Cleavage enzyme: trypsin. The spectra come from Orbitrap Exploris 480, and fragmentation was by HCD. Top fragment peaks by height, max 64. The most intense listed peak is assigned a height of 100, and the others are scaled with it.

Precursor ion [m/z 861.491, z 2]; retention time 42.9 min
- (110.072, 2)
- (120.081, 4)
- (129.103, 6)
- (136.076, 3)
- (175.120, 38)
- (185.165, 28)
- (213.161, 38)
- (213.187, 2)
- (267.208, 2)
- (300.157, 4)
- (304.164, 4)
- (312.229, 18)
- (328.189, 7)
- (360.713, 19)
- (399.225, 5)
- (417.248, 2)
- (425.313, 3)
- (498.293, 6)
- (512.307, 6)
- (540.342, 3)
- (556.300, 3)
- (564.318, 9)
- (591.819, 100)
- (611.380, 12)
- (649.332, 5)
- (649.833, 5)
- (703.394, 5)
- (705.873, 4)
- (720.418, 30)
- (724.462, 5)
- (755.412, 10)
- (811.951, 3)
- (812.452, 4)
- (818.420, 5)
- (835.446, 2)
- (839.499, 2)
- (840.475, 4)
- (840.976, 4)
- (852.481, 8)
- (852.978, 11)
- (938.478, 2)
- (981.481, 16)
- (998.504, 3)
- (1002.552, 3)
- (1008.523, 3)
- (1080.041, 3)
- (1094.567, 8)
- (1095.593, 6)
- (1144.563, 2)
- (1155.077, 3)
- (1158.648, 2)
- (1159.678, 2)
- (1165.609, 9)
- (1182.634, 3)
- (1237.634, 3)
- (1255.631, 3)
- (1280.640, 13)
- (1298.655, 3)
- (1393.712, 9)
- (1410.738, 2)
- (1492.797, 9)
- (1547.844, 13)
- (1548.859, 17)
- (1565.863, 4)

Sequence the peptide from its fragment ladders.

With a charge of 2+, the precursor at m/z 861.491 amounts to 1720.967 Da as a neutral molecule.

y ladder, starting at 19.018 for water plus a proton, read from the C-terminus:
y1 175.120: +156.102 = R
y2 304.164: +129.044 = E
y3 417.248: +113.084 = L/I
y4 564.318: +147.070 = F
y5 720.418: +156.100 = R
y6 835.446: +115.028 = D
y7 998.504: +163.058 = Y
y9 1182.634: +184.130 = possibly A + L/I (order not shown)
y11 1410.738: +228.104 = possibly D + L/I, or E + V, or M + P, or N + N (order not shown)
The last y ion falls 311.24 short of MH+, which corresponds to residues left unassigned

b series, N-terminal residue first, counted from a proton (1.007):
b2 213.161: +212.154 = possibly L/I + V (order not shown)
b3 312.229: +99.068 = V
b4 425.313: +113.084 = L/I
b5 540.342: +115.029 = D
b6 611.380: +71.038 = A
b7 724.462: +113.082 = L/I
b9 1002.552: +278.090 = possibly D + Y, or F + M, or M + M(+15.99) (order not shown)
b10 1158.648: +156.096 = R
b ion 1547.844: +389.196 = residues left unassigned
(MH+ - H2O) less the final b ion: 156.12 = R

From these steps alone: <gap 212.154>VLDALYDRFLER. Each L may be isoleucine.

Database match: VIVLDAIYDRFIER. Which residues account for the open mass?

212.154 = VI (calculated 212.152)
Peptide mass: 1720.951 Da (calculated).

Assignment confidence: 0.99
Annotation: 120.081 (immonium F), 136.076 (immonium Y), 175.120 (y_1), 185.165 (a_2), 213.161 (b_2), 300.157 (int(LDA)), 304.164 (y_2), 312.229 (b_3), 328.189 (int(VLD)), 399.225 (int(VLDA)), 417.248 (y_3), 425.313 (b_4), 540.342 (b_5), 556.300 (y_8²⁺), 564.318 (y_4), 591.819 (y_9²⁺), 611.380 (b_6), 649.332 (y_10²⁺), 649.833 (y_10²⁺ M+1), 703.394 (y_5-NH3), 705.873 (y_11²⁺), 720.418 (y_5), 724.462 (b_7), 755.412 (y_12²⁺), 811.951 (y_13²⁺), 812.452 (y_13²⁺ M+1), 818.420 (y_6-NH3), 835.446 (y_6), 852.481 (p-H2O²⁺), 852.978 (p-NH3²⁺), 981.481 (y_7-NH3), 998.504 (y_7), 1002.552 (b_9), 1094.567 (y_8-NH3), 1158.648 (b_10), 1165.609 (y_9-NH3), 1182.634 (y_9), 1280.640 (y_10-NH3), 1393.712 (y_11-NH3), 1410.738 (y_11), 1492.797 (y_12-NH3), 1547.844 (b_13), 1548.859 (b_13 M+1)